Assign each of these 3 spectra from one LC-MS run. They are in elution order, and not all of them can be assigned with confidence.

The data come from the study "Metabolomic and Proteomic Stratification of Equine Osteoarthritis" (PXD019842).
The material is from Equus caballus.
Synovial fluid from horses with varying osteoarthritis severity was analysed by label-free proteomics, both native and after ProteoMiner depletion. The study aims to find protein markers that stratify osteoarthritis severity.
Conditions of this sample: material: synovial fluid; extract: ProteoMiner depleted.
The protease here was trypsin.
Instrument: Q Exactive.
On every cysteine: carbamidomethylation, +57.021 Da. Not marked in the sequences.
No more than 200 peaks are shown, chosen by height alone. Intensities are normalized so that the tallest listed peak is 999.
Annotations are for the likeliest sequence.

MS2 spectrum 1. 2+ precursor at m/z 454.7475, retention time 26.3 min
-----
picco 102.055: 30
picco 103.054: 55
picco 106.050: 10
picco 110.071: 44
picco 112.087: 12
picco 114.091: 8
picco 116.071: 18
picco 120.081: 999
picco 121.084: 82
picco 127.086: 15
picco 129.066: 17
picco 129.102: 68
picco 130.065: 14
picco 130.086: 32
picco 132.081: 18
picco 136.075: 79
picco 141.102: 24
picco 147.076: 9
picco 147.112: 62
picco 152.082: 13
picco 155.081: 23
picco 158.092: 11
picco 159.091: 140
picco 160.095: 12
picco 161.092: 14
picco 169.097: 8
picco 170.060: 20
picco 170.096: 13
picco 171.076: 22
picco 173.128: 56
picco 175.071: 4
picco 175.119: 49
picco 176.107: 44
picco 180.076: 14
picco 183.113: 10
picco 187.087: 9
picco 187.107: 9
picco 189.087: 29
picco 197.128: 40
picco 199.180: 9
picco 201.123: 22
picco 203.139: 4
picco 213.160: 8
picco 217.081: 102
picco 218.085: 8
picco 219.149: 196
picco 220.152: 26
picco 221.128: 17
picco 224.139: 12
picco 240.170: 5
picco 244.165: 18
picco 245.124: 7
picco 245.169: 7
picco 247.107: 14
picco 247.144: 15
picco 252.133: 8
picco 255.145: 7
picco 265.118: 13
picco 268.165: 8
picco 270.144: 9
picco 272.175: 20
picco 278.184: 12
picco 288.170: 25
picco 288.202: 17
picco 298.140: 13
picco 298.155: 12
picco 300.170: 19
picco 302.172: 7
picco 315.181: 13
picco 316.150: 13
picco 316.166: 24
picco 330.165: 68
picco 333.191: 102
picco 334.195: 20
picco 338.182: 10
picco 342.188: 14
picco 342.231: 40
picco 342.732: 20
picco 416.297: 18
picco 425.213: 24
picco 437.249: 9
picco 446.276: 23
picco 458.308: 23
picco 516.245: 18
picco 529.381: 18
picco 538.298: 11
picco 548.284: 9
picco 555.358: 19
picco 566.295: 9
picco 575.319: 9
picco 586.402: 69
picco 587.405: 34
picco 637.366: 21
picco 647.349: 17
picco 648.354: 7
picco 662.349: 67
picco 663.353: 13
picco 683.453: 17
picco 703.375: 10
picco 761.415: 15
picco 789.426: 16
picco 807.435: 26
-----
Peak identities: 102.055 -> immonium E; 120.081 -> immonium F; 121.084 -> immonium F M+1; 129.102 -> y1-H2O; 130.086 -> y1-NH3; 147.112 -> y1; 159.091 -> immonium W; 160.095 -> immonium W M+1; 169.097 -> internal VS-H2O; 187.107 -> internal VS; 189.087 -> internal SE-CO; 217.081 -> internal SE; 218.085 -> internal SE M+1; 219.149 -> a2; 220.152 -> a2 M+1; 247.144 -> b2; 272.175 -> internal LW-CO; 298.140 -> internal VSE-H2O; 300.170 -> internal LW; 315.181 -> y2-H2O; 316.150 -> internal VSE; 316.166 -> b3-H2O; 330.165 -> internal SEL; 333.191 -> y2; 334.195 -> y2 M+1; 446.276 -> y3; 516.245 -> internal SELW; 575.319 -> y4; 662.349 -> y5; 663.353 -> y5 M+1; 761.415 -> y6
Ranked matches:
  FVSELWK, 0.70

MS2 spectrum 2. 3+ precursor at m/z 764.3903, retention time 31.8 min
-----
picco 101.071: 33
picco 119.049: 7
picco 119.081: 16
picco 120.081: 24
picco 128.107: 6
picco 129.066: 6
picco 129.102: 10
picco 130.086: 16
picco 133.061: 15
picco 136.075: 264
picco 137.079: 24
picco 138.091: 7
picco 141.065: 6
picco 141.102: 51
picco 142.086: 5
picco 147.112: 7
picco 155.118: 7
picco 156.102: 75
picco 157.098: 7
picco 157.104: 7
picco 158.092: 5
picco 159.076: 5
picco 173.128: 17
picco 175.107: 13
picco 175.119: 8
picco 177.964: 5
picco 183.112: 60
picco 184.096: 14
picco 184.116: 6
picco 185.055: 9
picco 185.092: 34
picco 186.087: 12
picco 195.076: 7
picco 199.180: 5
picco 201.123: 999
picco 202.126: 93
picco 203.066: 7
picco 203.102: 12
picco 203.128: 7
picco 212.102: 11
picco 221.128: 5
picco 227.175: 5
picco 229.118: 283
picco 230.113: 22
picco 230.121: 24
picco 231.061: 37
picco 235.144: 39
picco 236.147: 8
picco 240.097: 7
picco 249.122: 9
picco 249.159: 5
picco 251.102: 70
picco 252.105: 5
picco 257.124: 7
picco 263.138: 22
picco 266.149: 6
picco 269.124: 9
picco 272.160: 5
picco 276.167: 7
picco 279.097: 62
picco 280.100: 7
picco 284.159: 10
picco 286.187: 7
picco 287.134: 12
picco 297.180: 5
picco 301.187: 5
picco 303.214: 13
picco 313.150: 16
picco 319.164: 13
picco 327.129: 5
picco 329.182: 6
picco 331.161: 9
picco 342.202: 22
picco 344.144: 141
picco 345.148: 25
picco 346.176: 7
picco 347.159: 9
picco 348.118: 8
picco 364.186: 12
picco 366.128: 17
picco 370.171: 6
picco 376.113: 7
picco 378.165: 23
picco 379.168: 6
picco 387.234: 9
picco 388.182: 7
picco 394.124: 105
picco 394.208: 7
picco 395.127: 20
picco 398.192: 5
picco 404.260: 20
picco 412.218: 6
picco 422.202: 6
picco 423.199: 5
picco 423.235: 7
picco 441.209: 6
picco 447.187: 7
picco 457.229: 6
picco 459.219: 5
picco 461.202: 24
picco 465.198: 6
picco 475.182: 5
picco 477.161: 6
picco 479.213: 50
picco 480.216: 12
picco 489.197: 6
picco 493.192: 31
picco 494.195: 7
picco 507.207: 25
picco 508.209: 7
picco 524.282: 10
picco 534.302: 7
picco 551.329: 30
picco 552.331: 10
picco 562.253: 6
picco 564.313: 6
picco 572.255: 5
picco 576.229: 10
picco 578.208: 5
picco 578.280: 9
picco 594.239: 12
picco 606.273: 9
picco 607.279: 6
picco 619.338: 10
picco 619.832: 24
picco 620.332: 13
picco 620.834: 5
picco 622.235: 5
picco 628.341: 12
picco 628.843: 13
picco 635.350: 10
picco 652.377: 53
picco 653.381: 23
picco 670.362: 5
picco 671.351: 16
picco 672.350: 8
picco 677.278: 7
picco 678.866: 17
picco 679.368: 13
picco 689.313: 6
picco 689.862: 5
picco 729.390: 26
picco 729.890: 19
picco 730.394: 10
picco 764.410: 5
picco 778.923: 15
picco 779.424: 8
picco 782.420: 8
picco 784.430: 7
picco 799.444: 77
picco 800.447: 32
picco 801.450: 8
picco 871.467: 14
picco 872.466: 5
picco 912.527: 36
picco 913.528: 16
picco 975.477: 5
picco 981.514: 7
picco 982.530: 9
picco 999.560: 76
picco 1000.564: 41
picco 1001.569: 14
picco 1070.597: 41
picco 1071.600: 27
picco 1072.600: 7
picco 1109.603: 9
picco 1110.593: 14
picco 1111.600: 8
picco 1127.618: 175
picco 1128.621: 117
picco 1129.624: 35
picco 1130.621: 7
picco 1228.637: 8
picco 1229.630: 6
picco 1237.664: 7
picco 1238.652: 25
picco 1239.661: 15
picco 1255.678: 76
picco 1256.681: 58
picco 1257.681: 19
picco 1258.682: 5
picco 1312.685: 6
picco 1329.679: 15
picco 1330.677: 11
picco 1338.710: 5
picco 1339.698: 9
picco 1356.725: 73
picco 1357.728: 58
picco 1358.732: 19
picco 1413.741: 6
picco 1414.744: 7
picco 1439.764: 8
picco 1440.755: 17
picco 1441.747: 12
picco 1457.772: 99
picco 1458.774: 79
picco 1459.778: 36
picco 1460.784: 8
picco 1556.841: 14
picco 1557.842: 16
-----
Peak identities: none
Ranked matches: unknown

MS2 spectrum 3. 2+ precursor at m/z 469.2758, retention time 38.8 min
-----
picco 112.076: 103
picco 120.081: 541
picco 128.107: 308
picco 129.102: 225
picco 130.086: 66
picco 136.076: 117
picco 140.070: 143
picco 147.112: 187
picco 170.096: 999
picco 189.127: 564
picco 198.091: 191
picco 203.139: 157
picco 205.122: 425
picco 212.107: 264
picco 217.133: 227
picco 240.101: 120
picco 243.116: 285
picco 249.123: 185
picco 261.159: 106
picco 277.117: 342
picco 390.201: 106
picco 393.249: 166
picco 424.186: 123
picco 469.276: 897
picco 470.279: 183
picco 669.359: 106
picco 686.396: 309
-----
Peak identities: none
Ranked matches: no peptide assigned